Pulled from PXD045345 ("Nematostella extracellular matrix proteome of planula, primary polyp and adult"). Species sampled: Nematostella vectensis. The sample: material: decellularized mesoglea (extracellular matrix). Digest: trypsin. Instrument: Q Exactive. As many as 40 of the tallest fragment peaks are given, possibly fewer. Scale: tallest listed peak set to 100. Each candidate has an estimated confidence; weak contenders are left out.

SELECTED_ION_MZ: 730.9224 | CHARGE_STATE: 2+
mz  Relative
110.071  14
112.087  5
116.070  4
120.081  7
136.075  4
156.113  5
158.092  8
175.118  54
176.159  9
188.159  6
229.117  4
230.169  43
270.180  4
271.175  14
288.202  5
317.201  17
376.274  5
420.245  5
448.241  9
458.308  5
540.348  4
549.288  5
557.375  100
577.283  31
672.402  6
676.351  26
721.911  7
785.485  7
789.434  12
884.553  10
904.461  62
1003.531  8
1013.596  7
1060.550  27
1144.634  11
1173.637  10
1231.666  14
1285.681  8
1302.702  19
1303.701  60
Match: [+229.1629]-SMEVIDVGLLR
Reliability: 99%
PTMs: a TMT 6/10/11-plex tag on the N-terminus | Molecular formula: C61[13C]4H114N15[15N]O19S | Calculated monoisotopic mass: 1459.8271 Da | Precursor mass error: +2.1 ppm | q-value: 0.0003 | Protein: Vesicle-fusing ATPase (NEMVEDRAFT_v1g171134, A7SJ74) | Residues: 151-161 | Organism: Nematostella vectensis | Residues whose order the peaks leave open: none
Fragment ions:
ion	m/z
R-NH3 immonium	112.087
y(1)-NH3	158.092
y(1)	175.118
EV internal	229.117
cleaved tag	230.169
VGL internal	270.180
y(2)-NH3	271.175
y(2)	288.202
b(1)	317.201
a(2)	420.245
b(2)	448.241
y(4)	458.308
y(5)-NH3	540.348
a(3)	549.288
y(5)	557.375
b(3)	577.283
y(6)	672.402
b(4)	676.351
precursor-H2O^2+	721.911
y(7)	785.485
b(5)	789.434
y(8)	884.553
b(6)	904.461
b(7)	1003.531
y(9)	1013.596
b(8)	1060.550
y(10)	1144.634
b(9)	1173.637